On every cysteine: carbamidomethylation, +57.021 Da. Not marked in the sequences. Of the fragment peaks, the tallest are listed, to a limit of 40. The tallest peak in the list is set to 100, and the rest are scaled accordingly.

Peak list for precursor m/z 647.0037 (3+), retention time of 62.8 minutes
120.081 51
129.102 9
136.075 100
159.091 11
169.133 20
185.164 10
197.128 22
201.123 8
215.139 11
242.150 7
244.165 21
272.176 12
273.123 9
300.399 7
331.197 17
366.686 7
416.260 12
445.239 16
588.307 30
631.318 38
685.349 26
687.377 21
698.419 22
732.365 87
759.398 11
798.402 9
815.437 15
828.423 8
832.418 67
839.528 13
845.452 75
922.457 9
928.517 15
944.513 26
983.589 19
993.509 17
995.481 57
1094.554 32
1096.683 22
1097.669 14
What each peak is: y_2 (244.165) | y_3 (331.197) | y_4 (445.239) | y_5 (631.318) | y_6 (732.365) | y_6(2+) (366.686) | y_7 (845.452) | y_8 (944.513) | b_6 (685.349) | b_7 (832.418) | b_8 (995.481) | b_9 (1094.554) | y_1-H2O (129.102) | y_7-NH3 (828.423) | internal IT-H2O (197.128) | internal IT (215.139) | imm. F (120.081) | imm. Y (136.075) | imm. W (159.091)
Ranked matches: {"KAQVEEFYVITWNSPK": 0.99}
PTMs: none
Chemical formula: C91H135N21O26
Monoisotopic mass: 1937.9887 Da
Precursor mass error: +0.3 ppm
Explained intensity: 69%
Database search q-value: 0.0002

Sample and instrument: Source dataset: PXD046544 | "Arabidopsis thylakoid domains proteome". The sample comes from Arabidopsis thaliana. Conditions of this sample: strain: Col-0; genotype: wild type; material: thylakoid stroma lamellae fraction. Peptides were produced with trypsin as the protease. Recorded with HCD fragmentation (instrument: Q Exactive).